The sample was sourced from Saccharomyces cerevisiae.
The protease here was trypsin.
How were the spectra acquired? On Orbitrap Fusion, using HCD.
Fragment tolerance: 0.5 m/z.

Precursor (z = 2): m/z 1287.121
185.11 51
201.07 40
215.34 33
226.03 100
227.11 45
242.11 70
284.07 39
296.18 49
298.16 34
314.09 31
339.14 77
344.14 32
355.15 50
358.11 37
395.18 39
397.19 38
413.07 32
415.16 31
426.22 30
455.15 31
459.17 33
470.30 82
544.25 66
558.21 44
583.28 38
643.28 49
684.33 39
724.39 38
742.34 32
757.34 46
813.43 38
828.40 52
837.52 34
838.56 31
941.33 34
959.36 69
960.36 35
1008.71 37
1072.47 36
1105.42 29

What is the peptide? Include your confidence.
VTIEDPSIVAEMDTIMANVETER[Label:13C(6)15N(4)]
Estimated probability: 0.99
Other contenders: nothing close

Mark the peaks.
185.11 y1; 201.07 b2; 296.18 b3-H2O; 314.09 y2; 415.16 y3; 544.25 y4; 558.21 b5; 643.28 y5; 742.34 b7; 757.34 y6; 828.40 y7; 959.36 y8; 960.36 y8 isotope; 1008.71 y18^2; 1072.47 y9

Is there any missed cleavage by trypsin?
No missed cleavages.